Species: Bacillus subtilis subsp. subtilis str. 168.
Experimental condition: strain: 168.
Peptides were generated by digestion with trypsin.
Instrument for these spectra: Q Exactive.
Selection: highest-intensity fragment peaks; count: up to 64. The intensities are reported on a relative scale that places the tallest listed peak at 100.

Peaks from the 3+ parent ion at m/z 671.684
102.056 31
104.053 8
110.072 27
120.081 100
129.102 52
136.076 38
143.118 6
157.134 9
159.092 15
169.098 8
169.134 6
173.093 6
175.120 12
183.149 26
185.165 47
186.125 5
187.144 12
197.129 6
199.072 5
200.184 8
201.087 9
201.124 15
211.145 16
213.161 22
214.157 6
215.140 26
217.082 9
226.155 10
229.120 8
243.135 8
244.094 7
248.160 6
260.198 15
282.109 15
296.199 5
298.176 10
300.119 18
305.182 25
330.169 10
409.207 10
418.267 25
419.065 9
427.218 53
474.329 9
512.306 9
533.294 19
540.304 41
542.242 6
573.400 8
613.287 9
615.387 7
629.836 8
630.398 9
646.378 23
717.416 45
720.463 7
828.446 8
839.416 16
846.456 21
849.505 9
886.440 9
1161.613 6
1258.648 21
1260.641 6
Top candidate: PKPAMFYEAEEFVTLIK
Match probability: 90%
Close rivals: none close
PTMs: none | Elemental formula: C96H145N19O26S | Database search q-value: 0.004 | Protein: scyllo-inositol 2-dehydrogenase (NADP(+)) IolU (iolU, O05265) | Cleavage: one end was not made by the enzyme | Residues the ladder does not order: P1-K2, P3-E10, I16-K17
What each peak is: 260.198 y2 | 187.144 y3^2+ | 474.329 y4 | 573.400 y5 | 720.463 y6 | 849.505 y7 | 226.155 b2 | 129.102 y1-H2O | 1161.613 y10-NH3 | 409.207 b7-H2O^2+ | 102.056 E immonium | 104.053 M immonium | 120.081 F immonium | 136.076 Y immonium